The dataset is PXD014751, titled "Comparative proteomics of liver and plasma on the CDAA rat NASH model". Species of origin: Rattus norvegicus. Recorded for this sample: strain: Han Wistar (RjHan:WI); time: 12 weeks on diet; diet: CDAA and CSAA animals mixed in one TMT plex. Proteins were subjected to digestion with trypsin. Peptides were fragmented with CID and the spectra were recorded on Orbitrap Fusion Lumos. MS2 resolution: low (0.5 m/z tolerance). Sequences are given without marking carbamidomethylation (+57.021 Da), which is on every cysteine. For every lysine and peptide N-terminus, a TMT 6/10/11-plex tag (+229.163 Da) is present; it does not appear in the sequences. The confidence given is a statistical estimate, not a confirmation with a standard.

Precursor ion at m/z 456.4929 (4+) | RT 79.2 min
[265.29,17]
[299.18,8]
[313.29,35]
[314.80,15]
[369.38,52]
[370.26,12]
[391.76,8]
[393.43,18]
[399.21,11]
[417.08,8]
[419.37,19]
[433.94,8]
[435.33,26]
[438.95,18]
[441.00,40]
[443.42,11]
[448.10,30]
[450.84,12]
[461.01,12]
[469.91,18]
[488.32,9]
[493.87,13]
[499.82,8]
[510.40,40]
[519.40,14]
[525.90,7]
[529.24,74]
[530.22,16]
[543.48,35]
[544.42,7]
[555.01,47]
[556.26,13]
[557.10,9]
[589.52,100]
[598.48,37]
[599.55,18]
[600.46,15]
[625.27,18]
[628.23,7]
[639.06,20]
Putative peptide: NSGHIVTVASVCGHR
Chance of being right: 0.99
PTMs: only the fixed ones
Chemical formula: C73[13C]4H128N25[15N]O23S
Monoisotopic mass: 1821.9471 Da
Precursor mass error: -2.5 ppm
Cleavages seen: 10 of 14
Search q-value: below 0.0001
Protein: 17-beta-hydroxysteroid dehydrogenase 13 (Hsd17b13, Q5M875)
Organism: Rattus norvegicus
Order not fixed by the main ion series: N1-G3, G13-R15
Annotation: y4(2+) at 265.29; b4(2+) at 313.29; y5(2+) at 314.80; y3 at 369.38; y3 13C at 370.26; b6(2+) at 419.37; y8(2+) at 443.42; b7(2+) at 469.91; b3 at 488.32; y9(2+) at 493.87; b8(2+) at 519.40; y4 at 529.24; y4 13C at 530.22; y10(2+) at 543.48; b9(2+) at 555.01; b10-H2O(2+) at 589.52; b10(2+) at 598.48; b4 at 625.27; y5 at 628.23